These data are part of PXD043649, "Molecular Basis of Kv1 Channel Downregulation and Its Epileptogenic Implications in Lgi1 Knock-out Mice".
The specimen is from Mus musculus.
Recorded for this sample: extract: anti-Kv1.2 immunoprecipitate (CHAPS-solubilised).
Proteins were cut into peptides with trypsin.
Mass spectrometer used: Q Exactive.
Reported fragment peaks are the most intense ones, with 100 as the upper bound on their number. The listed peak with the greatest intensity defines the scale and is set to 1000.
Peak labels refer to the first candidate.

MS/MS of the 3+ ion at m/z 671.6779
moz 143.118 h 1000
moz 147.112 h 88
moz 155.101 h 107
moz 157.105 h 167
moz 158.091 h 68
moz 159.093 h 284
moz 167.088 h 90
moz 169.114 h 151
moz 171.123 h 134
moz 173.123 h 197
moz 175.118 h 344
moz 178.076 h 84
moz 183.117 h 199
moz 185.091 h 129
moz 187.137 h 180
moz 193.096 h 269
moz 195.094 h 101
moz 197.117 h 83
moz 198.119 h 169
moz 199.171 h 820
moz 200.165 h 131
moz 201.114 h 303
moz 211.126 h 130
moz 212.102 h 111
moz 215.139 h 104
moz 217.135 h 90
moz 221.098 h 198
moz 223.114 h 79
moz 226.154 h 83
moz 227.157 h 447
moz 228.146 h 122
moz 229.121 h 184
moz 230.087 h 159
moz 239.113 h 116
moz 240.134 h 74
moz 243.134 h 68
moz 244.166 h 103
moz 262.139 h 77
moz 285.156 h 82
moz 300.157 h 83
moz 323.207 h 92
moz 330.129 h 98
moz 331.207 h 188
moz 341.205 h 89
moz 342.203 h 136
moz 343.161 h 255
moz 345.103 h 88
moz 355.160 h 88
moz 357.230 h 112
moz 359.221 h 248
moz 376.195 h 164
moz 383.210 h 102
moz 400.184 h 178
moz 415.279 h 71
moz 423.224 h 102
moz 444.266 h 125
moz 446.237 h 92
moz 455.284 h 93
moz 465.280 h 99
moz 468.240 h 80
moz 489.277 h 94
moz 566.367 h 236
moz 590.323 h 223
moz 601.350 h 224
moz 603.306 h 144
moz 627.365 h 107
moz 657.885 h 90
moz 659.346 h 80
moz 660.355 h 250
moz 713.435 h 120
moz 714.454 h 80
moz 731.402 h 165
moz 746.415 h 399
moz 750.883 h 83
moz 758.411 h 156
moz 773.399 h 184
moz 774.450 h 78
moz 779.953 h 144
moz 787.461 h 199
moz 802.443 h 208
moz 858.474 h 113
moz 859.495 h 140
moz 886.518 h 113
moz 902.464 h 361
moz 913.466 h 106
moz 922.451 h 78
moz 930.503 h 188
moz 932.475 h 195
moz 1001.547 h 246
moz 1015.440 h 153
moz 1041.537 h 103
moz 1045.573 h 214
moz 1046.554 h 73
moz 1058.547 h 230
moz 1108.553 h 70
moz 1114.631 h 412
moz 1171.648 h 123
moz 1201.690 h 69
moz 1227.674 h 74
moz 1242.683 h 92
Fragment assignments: 175.12 [y1+ +R], 603.31 [y5+], 731.40 [y6+ +K], 802.44 [y7+ +A], 930.50 [y8+ +Q], 1058.55 [y9+ +Q], 1171.65 [y10+ +L], 1242.68 [y11+ +A], 750.88 [y13++ +EE], 285.16 [b2+ +(+57.02)-LN], 400.18 [b3+ +D], 158.09 [y1-NH3+], 228.15 [y2-H2O+], 229.12 [y4-NH3++], 913.47 [y8-NH3+], 1041.54 [y9-NH3+], 143.12 [a1+], 300.16 [DLA internal], 330.13 [EEA internal], 343.16 [NDL internal]
Shortlist:
1) (+57.02)-LNDLEEALQQAKEDLAR (confidence 0.70)